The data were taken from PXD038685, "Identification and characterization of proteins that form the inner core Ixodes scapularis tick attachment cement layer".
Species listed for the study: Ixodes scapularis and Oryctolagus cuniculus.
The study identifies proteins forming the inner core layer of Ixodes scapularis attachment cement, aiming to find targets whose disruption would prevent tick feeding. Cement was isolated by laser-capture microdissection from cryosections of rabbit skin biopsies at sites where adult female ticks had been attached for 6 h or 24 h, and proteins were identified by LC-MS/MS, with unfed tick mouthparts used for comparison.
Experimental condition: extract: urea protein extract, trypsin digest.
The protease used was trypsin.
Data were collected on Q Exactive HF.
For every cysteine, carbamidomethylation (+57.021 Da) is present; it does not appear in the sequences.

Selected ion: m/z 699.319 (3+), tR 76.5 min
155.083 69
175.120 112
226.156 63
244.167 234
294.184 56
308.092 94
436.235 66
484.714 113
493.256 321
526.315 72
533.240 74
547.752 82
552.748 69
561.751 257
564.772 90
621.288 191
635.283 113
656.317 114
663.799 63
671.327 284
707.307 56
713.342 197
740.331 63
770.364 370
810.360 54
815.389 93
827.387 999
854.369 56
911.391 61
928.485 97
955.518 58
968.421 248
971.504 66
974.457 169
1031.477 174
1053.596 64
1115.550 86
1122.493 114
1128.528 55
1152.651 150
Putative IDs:
  GGFGFHHGGGGPGFGGGYGGGFR - firm, 99%
Chemical formula: C96H122N30O25 | Monoisotopic mass: 2094.9197 Da | Source protein: Glycine-rich secreted protein, putative (IscW_ISCW021554, B7Q6J3) | Location: 48-70 | Protein's organism: Ixodes scapularis | Measured neutral mass: 2094.935 Da
Fragment annotation:
155.083 69 internal-GP
175.120 112 y1
226.156 63 unknown
244.167 234 unknown
294.184 56 unknown
308.092 94 unknown
436.235 66 y4
484.714 113 b11 2+
493.256 321 y5
526.315 72 unknown
533.240 74 b12 2+
547.752 82 unknown
552.748 69 b13-H2O 2+
561.751 257 b13 2+
564.772 90 y12 2+
621.288 191 unknown
635.283 113 b14 2+
656.317 114 y6
663.799 63 b15 2+
671.327 284 unknown
707.307 56 unknown
713.342 197 y7
740.331 63 b7
770.364 370 y8
810.360 54 y9-NH3
815.389 93 unknown
827.387 999 y9
854.369 56 b9
911.391 61 b10
928.485 97 unknown
955.518 58 unknown
968.421 248 b11
971.504 66 unknown
974.457 169 y10
1031.477 174 y11
1053.596 64 unknown
1115.550 86 unknown
1122.493 114 b13
1128.528 55 y12
1152.651 150 unknown